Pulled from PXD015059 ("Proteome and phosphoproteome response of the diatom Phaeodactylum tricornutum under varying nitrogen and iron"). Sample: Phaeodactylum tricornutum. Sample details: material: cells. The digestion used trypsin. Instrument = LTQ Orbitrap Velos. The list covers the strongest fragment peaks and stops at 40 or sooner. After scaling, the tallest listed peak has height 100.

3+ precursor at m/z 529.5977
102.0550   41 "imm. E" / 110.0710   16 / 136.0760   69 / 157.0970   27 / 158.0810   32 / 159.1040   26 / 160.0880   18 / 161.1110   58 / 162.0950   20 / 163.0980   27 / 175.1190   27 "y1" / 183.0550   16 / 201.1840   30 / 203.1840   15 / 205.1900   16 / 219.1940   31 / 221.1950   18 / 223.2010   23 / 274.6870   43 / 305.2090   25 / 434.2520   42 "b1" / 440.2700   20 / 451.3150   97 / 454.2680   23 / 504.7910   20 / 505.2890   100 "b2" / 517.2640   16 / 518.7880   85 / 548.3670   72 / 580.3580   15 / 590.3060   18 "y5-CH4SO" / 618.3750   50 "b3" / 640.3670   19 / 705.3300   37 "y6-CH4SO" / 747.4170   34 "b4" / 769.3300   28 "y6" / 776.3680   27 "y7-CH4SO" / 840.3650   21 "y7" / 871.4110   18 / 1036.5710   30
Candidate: [+304.2054]-EALEAN[+0.9840]GFQM[+15.9949]R, medium; alternatively [+304.2054]-EALEANGFQ[+0.9840]M[+15.9949]R, very low
The fragments leave the site open.
Species: Phaeodactylum tricornutum | Measured neutral mass: 1585.771 Da